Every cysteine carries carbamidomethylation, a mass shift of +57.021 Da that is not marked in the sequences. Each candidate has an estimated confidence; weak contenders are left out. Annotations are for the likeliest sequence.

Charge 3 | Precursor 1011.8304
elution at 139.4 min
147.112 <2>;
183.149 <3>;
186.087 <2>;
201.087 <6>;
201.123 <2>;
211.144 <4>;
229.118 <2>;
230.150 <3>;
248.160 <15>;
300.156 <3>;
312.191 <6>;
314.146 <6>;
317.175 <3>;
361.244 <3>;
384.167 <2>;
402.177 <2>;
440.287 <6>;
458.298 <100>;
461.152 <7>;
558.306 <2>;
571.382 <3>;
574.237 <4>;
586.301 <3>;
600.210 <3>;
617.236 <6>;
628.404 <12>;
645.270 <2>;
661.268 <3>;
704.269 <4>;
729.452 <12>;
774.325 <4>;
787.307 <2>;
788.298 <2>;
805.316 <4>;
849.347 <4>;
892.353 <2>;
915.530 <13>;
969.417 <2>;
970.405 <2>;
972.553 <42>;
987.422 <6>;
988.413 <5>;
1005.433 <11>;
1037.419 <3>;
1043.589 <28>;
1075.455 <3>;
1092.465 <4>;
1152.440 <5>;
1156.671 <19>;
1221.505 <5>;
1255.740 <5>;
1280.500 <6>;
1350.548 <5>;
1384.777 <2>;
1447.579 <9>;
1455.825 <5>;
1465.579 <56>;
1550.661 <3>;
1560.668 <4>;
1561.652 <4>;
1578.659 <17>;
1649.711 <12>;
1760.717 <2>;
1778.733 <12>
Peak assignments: 147.112 [y1]; 248.160 [y2]; 361.244 [y3]; 458.298 [y4]; 571.382 [y5]; 628.404 [y6]; 729.452 [y7]; 915.530 [y8]; 972.553 [y9]; 1043.589 [y10]; 1156.671 [y11]; 1255.740 [y12]; 1384.777 [y13]; 1455.825 [y14]; 186.087 [b2]; 314.146 [b3]; 617.236 [b6]; 704.269 [b7]; 805.316 [b8]; 892.353 [b9]; 1005.433 [b10]; 1092.465 [b11]; 1221.505 [b12]; 1350.548 [b13]; 1465.579 [b14]; 1578.659 [b15]; 1649.711 [b16]; 1778.733 [b17]; 230.150 [y2-H2O]; 440.287 [y4-H2O]; 600.210 [b6-NH3]; 787.307 [b8-H2O]; 987.422 [b10-H2O]; 988.413 [b10-NH3]; 1447.579 [b14-H2O]; 1760.717 [b17-H2O]; 1550.661 [a15]; 183.149 [int IP-CO]; 201.087 [int AE]; 201.123 [int SL]; 211.144 [int IP]; 229.118 [int DI]; 300.156 [int DIA]; 312.191 [int PLT]; 402.177 [int GWTG]; 461.152 [int SEED]
ID: NAQN(deam)GMSTSLSEEDIAEVIAGWTGIPLTK
Assignment confidence: 95%
Backbone bonds with an ion: 25 of 28
Protein match: ATP-dependent Clp protease ATP-binding subunit ClpC (clpC, Q99W78)
Protein positions: 462-490
Measured neutral mass: 3032.469 Da
Order not fixed by the main ion series: N1-A2, N4-M6

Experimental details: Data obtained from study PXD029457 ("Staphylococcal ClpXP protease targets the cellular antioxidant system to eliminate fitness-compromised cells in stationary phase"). Origin (species): Staphylococcus aureus. Proteolysis was carried out with trypsin. Instrument = Orbitrap Fusion Lumos.